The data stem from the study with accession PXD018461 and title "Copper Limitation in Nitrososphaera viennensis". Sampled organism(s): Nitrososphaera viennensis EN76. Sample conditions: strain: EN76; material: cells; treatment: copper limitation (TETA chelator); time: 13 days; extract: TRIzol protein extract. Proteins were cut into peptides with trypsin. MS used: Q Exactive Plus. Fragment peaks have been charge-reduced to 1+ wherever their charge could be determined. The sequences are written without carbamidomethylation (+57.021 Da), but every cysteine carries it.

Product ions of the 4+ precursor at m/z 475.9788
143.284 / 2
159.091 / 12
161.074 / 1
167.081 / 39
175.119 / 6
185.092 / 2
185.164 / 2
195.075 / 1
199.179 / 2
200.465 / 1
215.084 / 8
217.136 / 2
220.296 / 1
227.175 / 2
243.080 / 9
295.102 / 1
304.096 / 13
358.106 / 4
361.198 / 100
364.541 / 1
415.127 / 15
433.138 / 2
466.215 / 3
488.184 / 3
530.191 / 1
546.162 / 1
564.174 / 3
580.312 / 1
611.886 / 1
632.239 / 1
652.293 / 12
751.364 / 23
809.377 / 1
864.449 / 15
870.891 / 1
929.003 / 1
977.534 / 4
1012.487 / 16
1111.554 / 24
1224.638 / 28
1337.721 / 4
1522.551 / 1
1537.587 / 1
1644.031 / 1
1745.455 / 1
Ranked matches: {"EMDGMIIVWGHRDWR": "99%"}
Molecular formula: C84H125N25O22S2; Theoretical neutral mass: 1899.8872 Da; Precursor mass error: -0.6 ppm; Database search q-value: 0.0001; Source protein: Uncharacterized protein (NVIE_010650, A0A060HNZ6); Position in protein: 121-135; Order taken from the database: E1-G4, W9-D13
Peak identities: 159.091 imm. W, 175.119 y_1, 199.179 internal II-CO, 227.175 internal II, 243.080 b_2-H2O, 304.096 internal MDG, 358.106 b_3-H2O, 361.198 y_2, 415.127 b_4-H2O, 433.138 b_4, 466.215 internal GHRD, 546.162 b_5-H2O, 564.174 b_5, 809.377 y_6-NH3, 1012.487 y_7, 1111.554 y_8, 1224.638 y_9, 1337.721 y_10